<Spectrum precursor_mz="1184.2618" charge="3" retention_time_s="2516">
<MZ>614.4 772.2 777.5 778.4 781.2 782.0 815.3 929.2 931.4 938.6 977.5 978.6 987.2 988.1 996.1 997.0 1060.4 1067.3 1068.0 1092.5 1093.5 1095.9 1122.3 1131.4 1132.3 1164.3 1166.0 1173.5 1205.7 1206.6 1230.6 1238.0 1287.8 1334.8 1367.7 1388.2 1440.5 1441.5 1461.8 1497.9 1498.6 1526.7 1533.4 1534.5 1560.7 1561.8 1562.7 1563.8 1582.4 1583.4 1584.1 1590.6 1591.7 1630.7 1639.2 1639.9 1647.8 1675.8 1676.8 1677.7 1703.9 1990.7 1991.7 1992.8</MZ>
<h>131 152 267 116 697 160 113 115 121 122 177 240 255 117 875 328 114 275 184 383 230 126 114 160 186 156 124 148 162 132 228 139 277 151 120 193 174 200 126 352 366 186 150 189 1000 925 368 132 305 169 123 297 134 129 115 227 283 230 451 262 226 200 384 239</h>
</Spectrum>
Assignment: GSLNNADFEEVLEKTDLDPEEIDSIYLLLQK (prob. 0.99)
Modifications: none; Elemental formula: C157H248N36O57; Theoretical neutral mass: 3549.7614 Da; Share of listed intensity explained: 58%; Cleavages seen: 18 of 30; Source protein: RNA polymerase sigma factor SigA (sigA, A0A6N3GWE8); Organism: Eubacterium limosum; Precursor neutral mass: 3549.764 Da; Residues whose order the peaks leave open: G1-S2, L3-N4, F8-E10, V11-L12, K14-T15, D16-L17, P19-E20, S24-I25, L29-K31
Annotated peaks: 614.4 is y(5) | 777.5 is y(6) | 977.5 is y(8) | 1092.5 is y(9) | 1205.7 is y(10) | 1334.8 is y(11) | 1560.7 is y(13) | 781.2 is y(13) 2+ | 1675.8 is y(14) | 1067.3 is y(18) 2+ | 1131.4 is y(19) 2+ | 1238.0 is y(21) 2+ | 1440.5 is y(24) 2+ | 1497.9 is y(25) 2+ | 1533.4 is y(26) 2+ | 1590.6 is y(27) 2+ | 1703.9 is y(29) 2+ | 1647.8 is b(15) | 938.6 is b(17) 2+ | 1990.7 is b(18) | 996.1 is b(18) 2+ | 1173.5 is b(21) 2+ | 1287.8 is b(23) 2+ | 1582.4 is b(28) 2+ | 931.4 is b(9)-NH3 | 1060.4 is b(10)-NH3 | 987.2 is b(18)-H2O 2+ | 778.4 is y(6) isotope | 1093.5 is y(9) isotope | 1206.6 is y(10) isotope | 1561.8 is y(13) isotope

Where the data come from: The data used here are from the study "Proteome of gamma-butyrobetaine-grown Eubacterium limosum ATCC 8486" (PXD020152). Sample species: Eubacterium limosum. Sample conditions: strain: ATCC 8486; genome: CP019962.1; material: cells; treatment: gamma-butyrobetaine as growth substrate; dose: 50 mM; medium: defined anaerobic low salt medium. Protein digestion was performed with trypsin. Measurements were performed with Orbitrap Fusion as the instrument. Low-resolution MS/MS; allow 0.5 m/z on fragment masses.